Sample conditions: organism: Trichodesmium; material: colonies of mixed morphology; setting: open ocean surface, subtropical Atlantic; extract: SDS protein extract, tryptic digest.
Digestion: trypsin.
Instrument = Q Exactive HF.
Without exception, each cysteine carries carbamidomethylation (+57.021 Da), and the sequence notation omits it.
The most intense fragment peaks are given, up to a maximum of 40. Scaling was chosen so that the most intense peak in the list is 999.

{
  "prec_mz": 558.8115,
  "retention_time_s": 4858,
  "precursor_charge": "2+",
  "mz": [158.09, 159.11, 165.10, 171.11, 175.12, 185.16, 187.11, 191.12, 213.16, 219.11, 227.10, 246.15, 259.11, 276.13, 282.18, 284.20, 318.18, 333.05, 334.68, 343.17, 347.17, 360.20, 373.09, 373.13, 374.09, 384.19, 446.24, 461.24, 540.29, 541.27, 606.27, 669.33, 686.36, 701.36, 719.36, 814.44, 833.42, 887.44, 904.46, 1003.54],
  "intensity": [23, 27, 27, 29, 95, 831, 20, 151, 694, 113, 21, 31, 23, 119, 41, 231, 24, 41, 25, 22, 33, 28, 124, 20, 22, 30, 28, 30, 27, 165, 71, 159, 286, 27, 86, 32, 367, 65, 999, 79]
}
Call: IVAFQPTNAR
Confidence: near certain
Mods: none; Chemical formula: C50H81N15O14; Precursor error: -0.3 ppm; Share of listed intensity explained: 89%; Bonds covered: 8 of 9; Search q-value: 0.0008; Precursor neutral mass: 1115.608 Da
Labelled peaks:
904.46	y8
185.16	a2
213.16	b2
833.42	y7
686.36	y6
284.20	b3
541.27	y5-NH3
669.33	y6-NH3
191.12	internal AF-CO
276.13	internal FQ
219.11	internal AF
175.12	y1
1003.54	y9
887.44	y8-NH3
347.17	internal AFQ
246.15	y2
384.19	internal PTNA
461.24	y4
171.11	internal VA
446.24	internal VAFQ
360.20	y3
540.29	y5-H2O
334.68	y6-H2O(2+)
318.18	internal VAF
158.09	y1-NH3
343.17	y3-NH3